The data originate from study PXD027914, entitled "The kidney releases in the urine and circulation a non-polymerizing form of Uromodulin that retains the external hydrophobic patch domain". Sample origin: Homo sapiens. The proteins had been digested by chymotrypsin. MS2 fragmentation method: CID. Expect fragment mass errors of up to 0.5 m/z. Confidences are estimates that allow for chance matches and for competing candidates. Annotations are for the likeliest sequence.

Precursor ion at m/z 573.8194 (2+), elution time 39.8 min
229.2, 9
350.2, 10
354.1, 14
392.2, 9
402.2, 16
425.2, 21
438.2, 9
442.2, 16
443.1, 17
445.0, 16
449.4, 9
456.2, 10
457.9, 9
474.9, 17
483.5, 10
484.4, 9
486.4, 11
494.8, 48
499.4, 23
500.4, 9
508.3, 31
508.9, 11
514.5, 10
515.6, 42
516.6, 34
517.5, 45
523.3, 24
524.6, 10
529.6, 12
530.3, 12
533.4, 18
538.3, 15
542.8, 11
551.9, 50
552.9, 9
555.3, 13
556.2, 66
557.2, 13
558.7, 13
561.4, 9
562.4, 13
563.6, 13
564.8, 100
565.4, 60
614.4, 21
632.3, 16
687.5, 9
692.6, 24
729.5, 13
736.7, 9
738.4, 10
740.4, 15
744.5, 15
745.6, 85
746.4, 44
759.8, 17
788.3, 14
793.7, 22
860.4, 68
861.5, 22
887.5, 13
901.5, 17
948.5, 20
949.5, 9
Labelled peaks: 229.2 = y2-NH3 | 402.2 = b4 | 494.8 = y8++ | 508.3 = b9++ | 515.6 = y4 | 533.4 = b5 | 564.8 = parent-H2O++ | 614.4 = y5 or b6-H2O | 632.3 = b6 | 745.6 = y6 | 746.4 = y6 isotope | 788.3 = b7 | 860.4 = y7 | 861.5 = y7 isotope | 901.5 = b8
Peptide call: TGKDMVRINL
Assignment confidence: high, 99%
Calculated mass: 1145.6227 Da
Share of listed intensity explained: 40%
Taxon: Homo sapiens
Precursor neutral mass: 1145.624 Da
Peptide ends: one end was not made by the enzyme
Order not fixed by the main ion series: T1-G2